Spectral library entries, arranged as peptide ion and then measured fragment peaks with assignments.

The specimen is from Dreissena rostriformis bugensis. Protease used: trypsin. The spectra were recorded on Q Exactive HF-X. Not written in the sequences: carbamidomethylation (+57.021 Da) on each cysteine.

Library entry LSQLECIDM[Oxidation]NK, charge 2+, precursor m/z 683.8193
101.071 47 Imm-Q
110.071 40
120.081 81
129.102 100 y1-H2O
130.086 20 y1-NH3
133.042 17 Imm-C(cam)
136.076 33
147.112 42 y1
173.128 20 a2
175.118 52
197.128 27
201.123 30 b2
210.025 22
214.154 19
216.097 21
216.134 17
219.149 58
226.119 22
242.149 17
244.165 19
247.143 22
303.214 40
311.170 19 b3-H2O
329.182 17 b3
505.297 23
542.328 23
571.282 22
622.329 35
656.372 41
721.400 38
730.410 88
796.335 21 y6
861.378 17 y7-CH4SO
925.369 28 y7
974.458 18 y8-CH4SO
977.489 17
980.498 50
996.482 17
1038.456 16 y8
1121.552 28
Assignment confidence: secure